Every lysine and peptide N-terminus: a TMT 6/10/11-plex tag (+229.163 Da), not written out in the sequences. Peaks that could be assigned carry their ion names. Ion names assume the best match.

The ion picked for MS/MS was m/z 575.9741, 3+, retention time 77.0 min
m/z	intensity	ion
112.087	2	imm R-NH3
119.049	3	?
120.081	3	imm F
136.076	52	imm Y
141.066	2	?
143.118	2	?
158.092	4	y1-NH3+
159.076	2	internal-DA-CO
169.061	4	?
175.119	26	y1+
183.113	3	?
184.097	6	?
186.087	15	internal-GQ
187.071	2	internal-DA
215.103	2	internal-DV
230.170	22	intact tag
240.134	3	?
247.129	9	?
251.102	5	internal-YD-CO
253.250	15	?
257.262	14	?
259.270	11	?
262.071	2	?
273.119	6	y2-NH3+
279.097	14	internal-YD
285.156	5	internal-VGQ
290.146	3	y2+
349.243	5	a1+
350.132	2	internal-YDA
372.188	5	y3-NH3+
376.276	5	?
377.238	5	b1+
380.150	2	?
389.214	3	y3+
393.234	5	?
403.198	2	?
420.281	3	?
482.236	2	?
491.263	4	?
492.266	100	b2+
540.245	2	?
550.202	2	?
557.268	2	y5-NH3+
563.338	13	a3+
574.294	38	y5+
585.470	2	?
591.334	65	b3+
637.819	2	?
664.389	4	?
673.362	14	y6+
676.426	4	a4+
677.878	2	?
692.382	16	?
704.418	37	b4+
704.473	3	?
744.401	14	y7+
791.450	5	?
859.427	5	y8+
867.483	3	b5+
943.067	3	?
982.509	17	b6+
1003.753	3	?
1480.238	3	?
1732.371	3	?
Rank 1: FDVIYDAVGQVDR
Assignment confidence: high
Theoretical neutral mass: 1724.8936 Da
Explained intensity: 77%
Taxon: Pisum sativum
Precursor neutral mass: 1724.900 Da

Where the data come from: Organism(s): Lathyrus oleraceus subsp. oleraceus. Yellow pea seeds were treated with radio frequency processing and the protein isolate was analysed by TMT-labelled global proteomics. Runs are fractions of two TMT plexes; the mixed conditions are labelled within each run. Experimental condition: material: seed protein isolate. The digesting enzyme was trypsin. Spectrometer: Q Exactive.